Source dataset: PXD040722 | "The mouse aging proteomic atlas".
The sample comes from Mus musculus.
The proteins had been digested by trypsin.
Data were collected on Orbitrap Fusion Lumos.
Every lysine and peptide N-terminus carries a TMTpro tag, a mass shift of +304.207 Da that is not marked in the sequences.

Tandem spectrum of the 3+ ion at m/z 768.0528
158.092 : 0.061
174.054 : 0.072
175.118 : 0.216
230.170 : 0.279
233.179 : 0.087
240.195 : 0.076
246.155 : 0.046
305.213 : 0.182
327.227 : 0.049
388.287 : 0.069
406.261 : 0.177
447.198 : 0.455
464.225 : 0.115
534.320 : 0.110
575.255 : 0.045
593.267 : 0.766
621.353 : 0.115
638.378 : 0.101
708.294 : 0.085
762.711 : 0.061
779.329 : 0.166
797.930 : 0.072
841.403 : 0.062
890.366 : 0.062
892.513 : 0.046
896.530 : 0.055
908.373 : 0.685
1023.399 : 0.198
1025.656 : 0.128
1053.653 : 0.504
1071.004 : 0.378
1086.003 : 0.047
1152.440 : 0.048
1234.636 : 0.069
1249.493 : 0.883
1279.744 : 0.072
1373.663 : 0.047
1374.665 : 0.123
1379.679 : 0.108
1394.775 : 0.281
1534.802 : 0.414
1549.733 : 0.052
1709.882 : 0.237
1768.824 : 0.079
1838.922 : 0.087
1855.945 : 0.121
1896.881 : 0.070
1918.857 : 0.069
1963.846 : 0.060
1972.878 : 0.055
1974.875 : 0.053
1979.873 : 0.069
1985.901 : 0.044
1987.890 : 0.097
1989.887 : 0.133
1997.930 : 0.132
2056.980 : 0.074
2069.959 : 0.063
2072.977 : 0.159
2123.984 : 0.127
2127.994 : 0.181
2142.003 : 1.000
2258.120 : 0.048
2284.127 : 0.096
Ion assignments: 1249.49 is y10+ | 593.27 is y4+ | 908.37 is y7+ | 1053.65 is b4+ | 447.20 is y3-NH3+ | 1394.78 is b7+ | 1709.88 is b10+ | 175.12 is y1+ | 1023.40 is y8+ | 305.21 is cleaved tag | 406.26 is b1+ | 779.33 is y6+ | 1025.66 is a4+ | 621.35 is b3+ | 464.23 is y3+ | 534.32 is b2+ | 1838.92 is b11+ | 708.29 is y5+ | 1768.82 is y12+ | 2056.98 is b12+ | 1279.74 is b6+ | 797.93 is b9++ | 1896.88 is y13+ | 841.40 is y11++ | 890.37 is y7-H2O+ | 158.09 is y1-NH3+ | 1152.44 is y9+ | 246.16 is y2+ | 575.26 is y4-H2O+
Interpretation: TQSKPEDEADEW(diox)AR, 90%
Elemental formula: C85[13C]14H154N22[15N]4O36
Monoisotopic mass: 2301.1370 Da
Precursor error: -0.2 ppm
Intensity explained: 57%
Bond coverage: 13 of 13
From protein: LIM domain-binding protein 3 (Ldb3, Q9JKS4)
Position in protein: 249-262
Order taken from the database: none